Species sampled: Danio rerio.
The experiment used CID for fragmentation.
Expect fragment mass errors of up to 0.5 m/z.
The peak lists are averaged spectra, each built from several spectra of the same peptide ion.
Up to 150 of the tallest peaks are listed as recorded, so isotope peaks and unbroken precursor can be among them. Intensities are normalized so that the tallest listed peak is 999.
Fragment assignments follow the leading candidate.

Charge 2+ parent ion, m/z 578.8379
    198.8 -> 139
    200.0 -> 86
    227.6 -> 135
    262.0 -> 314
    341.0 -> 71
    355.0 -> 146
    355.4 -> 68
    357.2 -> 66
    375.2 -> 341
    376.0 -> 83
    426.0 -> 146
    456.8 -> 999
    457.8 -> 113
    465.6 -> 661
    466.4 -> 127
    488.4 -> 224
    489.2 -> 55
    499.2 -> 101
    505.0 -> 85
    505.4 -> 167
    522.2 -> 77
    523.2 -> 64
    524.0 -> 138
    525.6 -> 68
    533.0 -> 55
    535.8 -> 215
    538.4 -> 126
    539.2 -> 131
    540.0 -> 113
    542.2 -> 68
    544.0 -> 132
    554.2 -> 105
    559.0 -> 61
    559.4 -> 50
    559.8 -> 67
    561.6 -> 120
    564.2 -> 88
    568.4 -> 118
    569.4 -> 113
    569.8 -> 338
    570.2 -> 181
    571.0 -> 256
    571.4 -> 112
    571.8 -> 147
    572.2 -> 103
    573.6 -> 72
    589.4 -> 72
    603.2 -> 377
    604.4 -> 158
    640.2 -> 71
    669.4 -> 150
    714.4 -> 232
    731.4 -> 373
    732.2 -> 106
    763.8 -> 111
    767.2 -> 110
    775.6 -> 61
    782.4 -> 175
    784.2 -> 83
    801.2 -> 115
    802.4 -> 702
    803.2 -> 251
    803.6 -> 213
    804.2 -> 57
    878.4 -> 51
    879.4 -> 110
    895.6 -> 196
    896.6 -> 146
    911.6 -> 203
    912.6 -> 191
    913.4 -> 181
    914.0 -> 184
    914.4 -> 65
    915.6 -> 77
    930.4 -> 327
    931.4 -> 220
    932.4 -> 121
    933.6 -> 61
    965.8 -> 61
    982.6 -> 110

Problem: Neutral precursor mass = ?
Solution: A neutral mass of 1155.661 Da follows from (m/z − 1.00728) × 2.

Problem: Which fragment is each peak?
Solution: 262.0: y2; 355.0: b3; 375.2: y3; 465.6: y8^2+; 488.4: y4; 489.2: y4 M+1; 522.2: y9^2+; 554.2: b5; 569.8: p-H2O^2+; 603.2: y5; 669.4: b6; 731.4: y6; 782.4: b7; 802.4: y7; 878.4: b8-NH3; 895.6: b8; 930.4: y8; 931.4: y8 M+1; 982.6: b9

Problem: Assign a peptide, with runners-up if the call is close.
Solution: LLQAQDLLSR
Match confidence: firm